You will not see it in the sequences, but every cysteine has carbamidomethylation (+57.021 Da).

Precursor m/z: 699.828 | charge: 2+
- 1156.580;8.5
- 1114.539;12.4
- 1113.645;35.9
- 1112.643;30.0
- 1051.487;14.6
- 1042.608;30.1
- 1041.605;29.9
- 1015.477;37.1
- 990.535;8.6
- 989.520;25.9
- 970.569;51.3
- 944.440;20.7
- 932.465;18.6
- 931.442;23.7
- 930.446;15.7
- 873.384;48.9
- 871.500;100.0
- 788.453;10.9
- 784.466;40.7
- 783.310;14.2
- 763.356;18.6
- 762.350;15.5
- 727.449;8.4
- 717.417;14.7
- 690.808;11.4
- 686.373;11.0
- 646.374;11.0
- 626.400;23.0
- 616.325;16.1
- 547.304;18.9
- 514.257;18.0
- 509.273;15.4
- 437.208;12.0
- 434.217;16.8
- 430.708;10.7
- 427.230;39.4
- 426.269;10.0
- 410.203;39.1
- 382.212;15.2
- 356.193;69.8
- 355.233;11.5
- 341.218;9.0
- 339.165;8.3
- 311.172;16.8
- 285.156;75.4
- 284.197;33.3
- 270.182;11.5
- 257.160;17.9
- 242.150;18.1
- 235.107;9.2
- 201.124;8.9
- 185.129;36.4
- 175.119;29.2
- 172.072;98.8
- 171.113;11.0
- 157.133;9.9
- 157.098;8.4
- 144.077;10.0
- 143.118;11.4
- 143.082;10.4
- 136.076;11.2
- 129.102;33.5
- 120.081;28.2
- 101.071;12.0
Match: FDM(+15.99)GGSAAVLGAMR
Match confidence: 0.90
Other contenders: n/a
Modified residues: oxidation on M3 | Chemical formula: C58H95N17O19S2 | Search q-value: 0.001
Fragment ions:
- 175.119: y1 +R
- 434.217: y4 +GAM
- 547.304: y5 +L
- 646.374: y6 +V
- 717.417: y7 +A
- 788.453: y8 +A
- 989.520: y11 +GGS
- 235.107: a2
- 120.081: imm(F)

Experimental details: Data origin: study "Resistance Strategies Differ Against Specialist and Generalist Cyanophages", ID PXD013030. Conditions of this sample: organism: Synechococcus; treatment: cyanophage infection. Peptides were generated by digestion with trypsin. Fragmentation was carried out by HCD, with Q Exactive as the instrument.